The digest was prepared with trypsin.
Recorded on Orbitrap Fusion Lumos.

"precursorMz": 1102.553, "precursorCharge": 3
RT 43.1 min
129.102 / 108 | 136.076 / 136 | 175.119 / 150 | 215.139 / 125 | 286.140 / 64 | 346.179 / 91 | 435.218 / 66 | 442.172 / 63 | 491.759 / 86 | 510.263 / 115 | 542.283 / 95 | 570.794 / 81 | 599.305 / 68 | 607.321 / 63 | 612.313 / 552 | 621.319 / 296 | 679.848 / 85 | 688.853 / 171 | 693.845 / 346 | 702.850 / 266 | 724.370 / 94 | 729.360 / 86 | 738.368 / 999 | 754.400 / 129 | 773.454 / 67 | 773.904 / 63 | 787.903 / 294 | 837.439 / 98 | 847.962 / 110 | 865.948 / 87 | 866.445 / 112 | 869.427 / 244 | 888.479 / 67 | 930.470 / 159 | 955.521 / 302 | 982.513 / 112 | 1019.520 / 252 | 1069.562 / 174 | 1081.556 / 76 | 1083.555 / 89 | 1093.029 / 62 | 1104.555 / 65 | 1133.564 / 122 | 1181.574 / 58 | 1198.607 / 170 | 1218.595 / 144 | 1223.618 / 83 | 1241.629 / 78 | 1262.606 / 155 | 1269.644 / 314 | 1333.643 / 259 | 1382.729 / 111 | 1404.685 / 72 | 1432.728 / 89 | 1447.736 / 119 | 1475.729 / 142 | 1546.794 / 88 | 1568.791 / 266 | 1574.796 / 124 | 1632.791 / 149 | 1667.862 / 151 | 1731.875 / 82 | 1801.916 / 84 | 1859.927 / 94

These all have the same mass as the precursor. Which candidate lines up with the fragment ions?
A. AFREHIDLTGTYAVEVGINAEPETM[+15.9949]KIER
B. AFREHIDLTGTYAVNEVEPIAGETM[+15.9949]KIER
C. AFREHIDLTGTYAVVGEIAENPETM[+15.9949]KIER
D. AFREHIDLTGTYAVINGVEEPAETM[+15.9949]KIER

Answer: C

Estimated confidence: 0.99
Interpreted peaks: {"175.119": "y1", "1019.520": "y8", "510.263": "y8++", "1133.564": "y9", "1262.606": "y10", "1333.643": "y11", "1632.791": "y14", "1731.875": "y15", "754.400": "b6", "869.427": "b7", "435.218": "b7++", "982.513": "b8", "491.759": "b8++", "1083.555": "b9", "542.283": "b9++", "570.794": "b10++", "1241.629": "b11", "621.319": "b11++", "1404.685": "b12", "702.850": "b12++", "1475.729": "b13", "738.368": "b13++", "1574.796": "b14", "787.903": "b14++", "837.439": "b15++", "865.948": "b16++", "1859.927": "b17", "930.470": "b17++", "955.521": "y8-CH4SO", "1069.562": "y9-CH4SO", "1198.607": "y10-CH4SO", "1269.644": "y11-CH4SO", "1382.729": "y12-CH4SO", "1568.791": "y14-CH4SO", "1667.862": "y15-CH4SO", "1223.618": "b11-H2O", "612.313": "b11-H2O++", "693.845": "b12-H2O++", "729.360": "b13-H2O++", "1447.736": "a13", "1546.794": "a14", "286.140": "internal VGE", "136.076": "Imm-Y", "866.445": "b16++ 13C"}
Probable second peptide in the scan: TLMLQNATINSEDNNAILTK [z=2] - b2 215.139, b3 346.179, y7 773.454, y8 888.479, y10 1104.555, y11 1218.595, y13 1432.728